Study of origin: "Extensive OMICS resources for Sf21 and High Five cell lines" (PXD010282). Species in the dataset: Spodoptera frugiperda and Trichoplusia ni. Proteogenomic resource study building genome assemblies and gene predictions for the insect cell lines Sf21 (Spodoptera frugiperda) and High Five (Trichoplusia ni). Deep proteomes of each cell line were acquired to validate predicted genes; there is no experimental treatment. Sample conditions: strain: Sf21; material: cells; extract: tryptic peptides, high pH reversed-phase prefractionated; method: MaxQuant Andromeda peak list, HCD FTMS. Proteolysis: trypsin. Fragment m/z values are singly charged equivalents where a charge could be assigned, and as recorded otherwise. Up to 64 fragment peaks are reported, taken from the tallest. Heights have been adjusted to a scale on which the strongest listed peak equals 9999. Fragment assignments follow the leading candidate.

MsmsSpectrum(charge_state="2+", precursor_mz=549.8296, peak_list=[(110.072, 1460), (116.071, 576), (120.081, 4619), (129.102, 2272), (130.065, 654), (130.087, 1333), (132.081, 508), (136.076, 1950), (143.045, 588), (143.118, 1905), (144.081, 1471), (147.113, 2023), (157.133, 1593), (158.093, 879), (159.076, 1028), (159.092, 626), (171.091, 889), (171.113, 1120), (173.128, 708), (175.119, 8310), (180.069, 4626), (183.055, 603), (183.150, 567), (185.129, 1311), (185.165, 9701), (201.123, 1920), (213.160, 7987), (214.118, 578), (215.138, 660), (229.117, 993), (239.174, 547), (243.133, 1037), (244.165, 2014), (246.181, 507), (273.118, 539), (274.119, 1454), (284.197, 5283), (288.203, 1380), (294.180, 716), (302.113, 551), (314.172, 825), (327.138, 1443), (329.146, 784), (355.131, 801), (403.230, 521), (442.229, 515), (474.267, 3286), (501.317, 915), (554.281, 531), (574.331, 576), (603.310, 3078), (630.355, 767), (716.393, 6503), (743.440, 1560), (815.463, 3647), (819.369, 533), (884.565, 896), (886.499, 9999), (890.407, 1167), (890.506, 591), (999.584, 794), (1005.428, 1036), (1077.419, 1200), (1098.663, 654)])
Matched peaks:
143.118 int. AV-CO
157.133 int. LA-CO
158.093 y1-NH3
171.113 int. AV
175.119 y1
185.129 int. LA
185.165 a2
201.123 int. LD-CO
213.160 b2
215.138 int. LE-CO
229.117 int. LD
243.133 int. LE
273.118 y2-NH3
284.197 b3
314.172 int. LEA
403.230 y3
474.267 y4
603.310 y5
716.393 y6
815.463 y7
886.499 y8
999.584 y9
Ranked matches:
1) VLAVLEALDR (99%)
Modifications: none; Formula: C49H87N13O15; Monoisotopic mass: 1097.6445 Da; Precursor mass error: +0.2 ppm; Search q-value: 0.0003; Observed mass: 1097.645 Da; Stretches of unproven order: L8-D9